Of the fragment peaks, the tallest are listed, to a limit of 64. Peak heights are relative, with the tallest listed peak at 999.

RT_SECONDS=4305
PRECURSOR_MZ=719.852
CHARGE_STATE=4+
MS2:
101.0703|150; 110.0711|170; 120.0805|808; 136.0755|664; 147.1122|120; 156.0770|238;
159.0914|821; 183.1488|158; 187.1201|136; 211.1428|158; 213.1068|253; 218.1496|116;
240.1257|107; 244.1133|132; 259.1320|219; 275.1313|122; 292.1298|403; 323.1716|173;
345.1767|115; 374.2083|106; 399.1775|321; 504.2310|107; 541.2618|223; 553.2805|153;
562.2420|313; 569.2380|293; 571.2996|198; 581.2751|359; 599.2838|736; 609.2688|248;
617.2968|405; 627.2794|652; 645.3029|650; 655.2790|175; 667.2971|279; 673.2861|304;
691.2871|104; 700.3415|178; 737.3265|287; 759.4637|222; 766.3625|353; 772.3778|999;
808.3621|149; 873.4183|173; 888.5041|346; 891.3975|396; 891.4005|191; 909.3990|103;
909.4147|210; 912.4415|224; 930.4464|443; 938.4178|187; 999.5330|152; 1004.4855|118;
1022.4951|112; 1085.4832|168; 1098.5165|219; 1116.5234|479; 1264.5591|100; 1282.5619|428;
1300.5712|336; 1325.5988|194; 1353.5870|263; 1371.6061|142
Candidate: HHQTYVN[Deamidated]GFNTAVDQFQELSDLLAK
Assignment confidence: 85%
PTMs: deamidation on N7; Matched intensity: 28%; Order not shown by the fragments: H1-T4, N7-G8, N10-T11, V13-Q17, L19-L23
Fragment matches: 120.08 -> imm F | 136.08 -> imm Y | 1282.56 -> b11-H2O | 766.36 -> b6 | 888.50 -> y8 | 1300.57 -> b11 | 667.30 -> b5 | 1353.59 -> b12-H2O | 759.46 -> y7 | 938.42 -> b8 | 110.07 -> imm H | 1085.48 -> b9 | 999.53 -> y9-NH3 | 101.07 -> imm Q | 1371.61 -> b12 | 147.11 -> y1 | 218.15 -> y2 | 504.23 -> b4

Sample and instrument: Proteolysis was carried out with trypsin.